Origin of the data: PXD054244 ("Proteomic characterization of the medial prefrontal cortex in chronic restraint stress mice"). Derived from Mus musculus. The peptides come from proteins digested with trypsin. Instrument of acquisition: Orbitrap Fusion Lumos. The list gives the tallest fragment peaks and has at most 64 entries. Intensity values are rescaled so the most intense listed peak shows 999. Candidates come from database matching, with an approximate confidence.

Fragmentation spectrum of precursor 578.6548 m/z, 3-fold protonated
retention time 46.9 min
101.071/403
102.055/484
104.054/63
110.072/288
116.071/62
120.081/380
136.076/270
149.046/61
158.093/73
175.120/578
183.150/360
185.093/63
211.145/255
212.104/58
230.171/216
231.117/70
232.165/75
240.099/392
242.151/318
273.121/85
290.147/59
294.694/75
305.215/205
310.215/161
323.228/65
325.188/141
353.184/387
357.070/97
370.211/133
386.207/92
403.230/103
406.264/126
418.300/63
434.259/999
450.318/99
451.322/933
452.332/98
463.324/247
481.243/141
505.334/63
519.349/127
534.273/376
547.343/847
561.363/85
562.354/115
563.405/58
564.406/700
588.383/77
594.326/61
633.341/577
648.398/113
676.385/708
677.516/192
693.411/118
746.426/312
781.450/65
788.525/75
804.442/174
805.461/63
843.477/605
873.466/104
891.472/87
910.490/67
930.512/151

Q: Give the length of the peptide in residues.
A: Length: 12 residues.

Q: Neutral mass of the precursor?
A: 1732.943 Da = 3 × (m/z − 1.00728).

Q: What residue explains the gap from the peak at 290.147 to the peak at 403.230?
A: Delta = 113.083; match: leucine or isoleucine (L/I) (residue mass 113.084).

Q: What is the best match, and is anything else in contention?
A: [+304.2071]-EIEQSPLVMLDR [high, 99%]

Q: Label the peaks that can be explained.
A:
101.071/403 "Q immonium"
102.055/484 "E immonium"
104.054/63 "M immonium"
110.072/288 "?"
116.071/62 "?"
120.081/380 "?"
136.076/270 "?"
149.046/61 "?"
158.093/73 "y1-NH3"
175.120/578 "y1"
183.150/360 "internal PL-CO"
185.093/63 "internal SP"
211.145/255 "internal PL"
212.104/58 "?"
230.171/216 "?"
231.117/70 "internal VM"
232.165/75 "?"
240.099/392 "?"
242.151/318 "?"
273.121/85 "y2-NH3"
290.147/59 "y2"
294.694/75 "?"
305.215/205 "cleaved tag"
310.215/161 "internal PLV"
323.228/65 "?"
325.188/141 "?"
353.184/387 "?"
357.070/97 "?"
370.211/133 "?"
386.207/92 "y3-NH3"
403.230/103 "y3"
406.264/126 "a1"
418.300/63 "?"
434.259/999 "b1"
450.318/99 "?"
451.322/933 "?"
452.332/98 "?"
463.324/247 "?"
481.243/141 "?"
505.334/63 "?"
519.349/127 "a2"
534.273/376 "y4"
547.343/847 "b2"
561.363/85 "?"
562.354/115 "?"
563.405/58 "?"
564.406/700 "?"
588.383/77 "?"
594.326/61 "?"
633.341/577 "y5"
648.398/113 "a3"
676.385/708 "b3"
677.516/192 "?"
693.411/118 "?"
746.426/312 "y6"
781.450/65 "?"
788.525/75 "?"
804.442/174 "b4"
805.461/63 "?"
843.477/605 "y7"
873.466/104 "b5-H2O"
891.472/87 "b5"
910.490/67 "?"
930.512/151 "y8"

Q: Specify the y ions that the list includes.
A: y1, y2, y3, y4, y5, y6, y7 and y8.

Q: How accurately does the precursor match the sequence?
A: The computed m/z is 578.6524; the error is therefore +4.1 ppm.

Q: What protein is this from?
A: Diacylglycerol kinase gamma (Dgkg, Q91WG7), residues 543 to 554.

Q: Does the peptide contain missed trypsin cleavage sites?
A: Zero.